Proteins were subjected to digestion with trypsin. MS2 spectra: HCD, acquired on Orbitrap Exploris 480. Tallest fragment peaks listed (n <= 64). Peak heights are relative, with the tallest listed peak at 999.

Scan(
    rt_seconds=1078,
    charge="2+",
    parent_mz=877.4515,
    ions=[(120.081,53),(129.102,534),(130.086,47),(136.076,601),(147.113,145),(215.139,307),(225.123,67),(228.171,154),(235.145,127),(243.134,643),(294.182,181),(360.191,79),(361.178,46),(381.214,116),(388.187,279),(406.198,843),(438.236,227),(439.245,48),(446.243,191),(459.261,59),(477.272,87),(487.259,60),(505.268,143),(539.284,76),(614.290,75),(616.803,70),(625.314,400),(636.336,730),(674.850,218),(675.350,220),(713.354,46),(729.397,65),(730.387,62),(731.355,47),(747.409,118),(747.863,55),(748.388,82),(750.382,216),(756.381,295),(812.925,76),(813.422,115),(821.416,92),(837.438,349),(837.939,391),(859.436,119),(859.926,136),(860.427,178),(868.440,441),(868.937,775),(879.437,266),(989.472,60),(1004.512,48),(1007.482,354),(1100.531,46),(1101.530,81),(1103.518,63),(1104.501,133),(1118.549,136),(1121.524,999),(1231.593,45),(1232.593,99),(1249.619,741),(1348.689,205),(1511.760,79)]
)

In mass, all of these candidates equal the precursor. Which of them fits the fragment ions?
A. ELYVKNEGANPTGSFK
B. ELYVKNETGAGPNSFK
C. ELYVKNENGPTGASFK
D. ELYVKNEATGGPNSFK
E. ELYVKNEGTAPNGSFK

Final answer: A, ELYVKNEGANPTGSFK.

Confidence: 90%
Explained peaks:
y1: 147.113
y2: 294.182
y3: 381.214
y4: 438.236
y5: 539.284
y6: 636.336
y7: 750.382
y8: 821.416
y10: 1007.482
y11: 1121.524
y12: 1249.619
y12^2: 625.314
y13: 1348.689
y13^2: 674.850
y14: 1511.760
y14^2: 756.381
y15^2: 812.925
b2: 243.134
b3: 406.198
b4: 505.268
b6: 747.409
b9: 1004.512
b10: 1118.549
y1-18: 129.102
y1-17: 130.086
y9-18: 860.427
y10-18: 989.472
y11-18: 1103.518
y11-17: 1104.501
y12-17: 1232.593
y12-17^2: 616.803
y14-17^2: 747.863
b2-18: 225.123
b3-18: 388.187
b4-18: 487.259
b6-18: 729.397
b10-18: 1100.531
b10-17: 1101.530
a2: 215.139
a4: 477.272
precursor-18^2: 868.440
precursor-17^2: 868.937
internal-VK: 228.171
immonium F: 120.081
immonium Y: 136.076
y13^2 isotope: 675.350
y15^2 isotope: 813.422